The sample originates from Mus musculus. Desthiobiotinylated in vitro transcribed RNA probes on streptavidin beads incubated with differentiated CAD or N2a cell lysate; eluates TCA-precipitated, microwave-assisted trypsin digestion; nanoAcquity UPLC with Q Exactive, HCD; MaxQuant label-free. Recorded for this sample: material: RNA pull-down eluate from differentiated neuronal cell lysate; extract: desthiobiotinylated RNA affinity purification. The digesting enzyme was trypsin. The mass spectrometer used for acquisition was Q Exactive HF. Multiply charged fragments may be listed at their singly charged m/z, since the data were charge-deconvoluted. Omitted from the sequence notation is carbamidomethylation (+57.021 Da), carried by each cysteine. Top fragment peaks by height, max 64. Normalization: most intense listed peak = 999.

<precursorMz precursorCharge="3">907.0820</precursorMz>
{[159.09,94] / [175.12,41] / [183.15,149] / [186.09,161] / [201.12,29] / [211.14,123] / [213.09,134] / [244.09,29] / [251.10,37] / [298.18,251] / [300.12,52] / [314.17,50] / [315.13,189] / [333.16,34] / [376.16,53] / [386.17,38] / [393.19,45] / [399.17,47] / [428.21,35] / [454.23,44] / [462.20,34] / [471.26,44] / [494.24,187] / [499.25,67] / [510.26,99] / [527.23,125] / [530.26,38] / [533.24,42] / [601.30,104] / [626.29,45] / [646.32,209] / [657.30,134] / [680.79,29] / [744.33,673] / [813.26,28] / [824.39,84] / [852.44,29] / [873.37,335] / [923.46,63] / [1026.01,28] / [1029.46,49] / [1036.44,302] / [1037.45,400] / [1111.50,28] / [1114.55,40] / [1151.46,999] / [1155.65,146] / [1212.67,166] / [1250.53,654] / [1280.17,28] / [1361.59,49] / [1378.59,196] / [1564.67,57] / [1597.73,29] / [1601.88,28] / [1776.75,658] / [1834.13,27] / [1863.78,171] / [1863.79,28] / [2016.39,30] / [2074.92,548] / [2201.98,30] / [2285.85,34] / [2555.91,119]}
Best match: GQELAFPLSPDWQVDYESYTW(diox)R
Assignment confidence: 90%
Mods: dioxidation on W21 | Monoisotopic mass: 2718.2238 Da | Mass error: +0.1 ppm | Share of listed intensity explained: 73% | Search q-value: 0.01 | Source protein: Elongation factor 1-gamma (Eef1g, Q9D8N0) | Organism: Mus musculus | Observed mass: 2718.224 Da
Peak assignments: y1 (175.12), y2 (393.19), y3 (494.24), y4 (657.30), y5 (744.33), y6 (873.37), y7 (1036.44), y8 (1151.46), y9 (1250.53), y10 (1378.59), y11 (1564.67), y13 (1776.75), y14 (1863.78), b2 (186.09), b3 (315.13), b4 (428.21), b5 (499.25), b6 (646.32), y2-NH3 (376.16), y10-H2O 2+ (680.79), a5 (471.26), internal PL-CO (183.15), internal LS (201.12), internal PL (211.14), internal PD (213.09), internal SY (251.10), internal PLS (298.18), internal SPD (300.12), internal ELA (314.17), internal PDW (399.17), internal PLSPD (510.26), internal PDWQ (527.23), internal PDWQV (626.29), imm W (159.09)